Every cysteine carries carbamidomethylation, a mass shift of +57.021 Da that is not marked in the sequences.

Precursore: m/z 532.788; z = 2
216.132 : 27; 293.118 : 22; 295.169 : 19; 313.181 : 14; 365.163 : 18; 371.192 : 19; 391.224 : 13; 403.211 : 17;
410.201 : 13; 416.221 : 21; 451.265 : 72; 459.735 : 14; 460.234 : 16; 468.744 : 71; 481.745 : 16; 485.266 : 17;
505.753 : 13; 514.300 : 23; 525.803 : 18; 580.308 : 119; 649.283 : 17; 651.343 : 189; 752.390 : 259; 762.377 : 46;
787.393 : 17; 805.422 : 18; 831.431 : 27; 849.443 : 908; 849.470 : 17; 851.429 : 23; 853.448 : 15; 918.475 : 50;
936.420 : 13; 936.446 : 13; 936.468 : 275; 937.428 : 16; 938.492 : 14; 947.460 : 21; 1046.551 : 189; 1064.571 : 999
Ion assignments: 216.132 (b2); 313.181 (b3); 416.221 (y7-H2O²⁺); 451.265 (y3); 459.735 (y8-H2O²⁺); 460.234 (y8-NH3²⁺); 468.744 (y8²⁺); 485.266 (b5); 580.308 (y4); 651.343 (y5); 752.390 (y6); 831.431 (y7-H2O); 849.443 (y7); 918.475 (y8-H2O); 936.468 (y8); 1064.571 (parent)
Top hit: KSPTAEYIR (0.99)
Mods: none
Molecular formula: C47H77N13O15
Theoretical neutral mass: 1063.5662 Da
Intensity explained: 84%
Bonds covered: 6 of 8
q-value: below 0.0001
Taxon: Akkermansia muciniphila
Precursor neutral mass: 1063.561 Da

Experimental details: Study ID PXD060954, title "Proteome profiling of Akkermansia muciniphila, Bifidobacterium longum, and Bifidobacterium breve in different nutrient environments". In terms of species, the sample is from Akkermansia muciniphila ATCC BAA-835. Conditions of this sample: strain: ATCC BAA-835; treatment: monoculture; medium: BHI base medium; material: cell pellet; time: 24 h. Digestion was done with trypsin. The experiment used timsTOF Pro as its mass spectrometer.